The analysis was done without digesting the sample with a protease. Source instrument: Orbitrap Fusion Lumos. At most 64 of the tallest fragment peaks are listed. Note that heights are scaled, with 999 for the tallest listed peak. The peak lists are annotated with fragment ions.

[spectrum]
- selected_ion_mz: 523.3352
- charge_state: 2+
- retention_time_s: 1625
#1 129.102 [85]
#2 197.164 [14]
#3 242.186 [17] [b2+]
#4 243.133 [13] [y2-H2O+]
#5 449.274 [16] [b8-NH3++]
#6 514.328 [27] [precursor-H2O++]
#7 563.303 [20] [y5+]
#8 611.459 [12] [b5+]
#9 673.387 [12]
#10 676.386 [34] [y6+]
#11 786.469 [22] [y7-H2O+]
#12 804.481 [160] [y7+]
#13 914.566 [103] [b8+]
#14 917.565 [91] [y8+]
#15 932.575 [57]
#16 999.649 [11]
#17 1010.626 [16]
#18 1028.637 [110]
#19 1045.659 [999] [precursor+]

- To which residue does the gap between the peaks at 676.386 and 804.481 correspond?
  The spacing comes out at 128.095. That corresponds to lysine (K), residue mass 128.095.

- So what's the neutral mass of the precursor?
  That works out to 1044.656 Da: (m/z − 1.00728) × 2.

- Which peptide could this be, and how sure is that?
  KIKLKSSEL (99%)

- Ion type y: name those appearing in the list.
  y5, y6, y7 and y8.

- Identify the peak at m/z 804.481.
  The peak at m/z 804.481 is y7+: the last 7 residues (KLKSSEL), charge 1+.

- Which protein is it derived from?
  RNA-binding protein Raly (RALY, Q9UKM9), residues 179 to 187.

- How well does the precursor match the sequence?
  Since the calculated m/z is 523.3344, the error works out to +1.5 ppm.